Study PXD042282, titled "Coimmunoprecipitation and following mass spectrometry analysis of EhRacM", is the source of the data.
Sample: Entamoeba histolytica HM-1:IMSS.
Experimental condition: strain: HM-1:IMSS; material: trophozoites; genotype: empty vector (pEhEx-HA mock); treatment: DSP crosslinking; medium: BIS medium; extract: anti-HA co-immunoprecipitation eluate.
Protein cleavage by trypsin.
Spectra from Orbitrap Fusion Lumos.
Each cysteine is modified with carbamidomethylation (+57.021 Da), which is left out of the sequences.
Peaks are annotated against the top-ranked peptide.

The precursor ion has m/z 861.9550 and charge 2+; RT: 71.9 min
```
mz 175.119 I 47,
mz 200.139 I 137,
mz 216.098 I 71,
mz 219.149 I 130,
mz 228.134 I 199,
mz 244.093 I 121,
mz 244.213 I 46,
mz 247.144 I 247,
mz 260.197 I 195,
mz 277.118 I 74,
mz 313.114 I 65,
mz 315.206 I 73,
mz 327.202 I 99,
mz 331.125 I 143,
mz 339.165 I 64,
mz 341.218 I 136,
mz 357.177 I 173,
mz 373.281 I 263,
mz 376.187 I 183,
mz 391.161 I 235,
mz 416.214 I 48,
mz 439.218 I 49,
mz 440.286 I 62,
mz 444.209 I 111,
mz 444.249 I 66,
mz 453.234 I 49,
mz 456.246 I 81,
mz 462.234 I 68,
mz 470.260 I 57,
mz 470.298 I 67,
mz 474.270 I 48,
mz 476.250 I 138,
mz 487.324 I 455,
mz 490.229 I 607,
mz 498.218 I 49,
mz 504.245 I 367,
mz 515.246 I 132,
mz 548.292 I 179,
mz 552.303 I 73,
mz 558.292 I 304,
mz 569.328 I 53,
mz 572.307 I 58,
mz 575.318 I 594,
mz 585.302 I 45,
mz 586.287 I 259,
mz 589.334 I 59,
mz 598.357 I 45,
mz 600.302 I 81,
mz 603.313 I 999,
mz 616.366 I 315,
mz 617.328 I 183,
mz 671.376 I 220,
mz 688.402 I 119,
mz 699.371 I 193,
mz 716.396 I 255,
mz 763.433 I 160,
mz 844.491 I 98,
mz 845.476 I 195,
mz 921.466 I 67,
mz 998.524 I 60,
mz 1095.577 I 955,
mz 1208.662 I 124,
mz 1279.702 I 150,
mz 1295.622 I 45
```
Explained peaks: 175.119: y1; 313.114: b3-H2O; 331.125: b3; 416.214: a4; 444.209: b4; 490.229: y4; 498.218: b5-NH3; 515.246: b5; 548.292: y10^2; 998.524: y9; 1095.577: y10; 1208.662: y11; 1279.702: y12
Call: DTNIALPPIGLQEADR
Probability correct: 90%
Modified residues: none | Formula: C74H123N21O26 | Mass error: +0.4 ppm | Bonds covered: 7 of 15 | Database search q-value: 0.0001 | From protein: Acetyl-CoA synthetase, putative (EHI_178960, C4LUV9) | Location: 613-628 | Observed mass: 1721.895 Da | Order not shown by the fragments: D1-N3, P8-Q12, E13-D15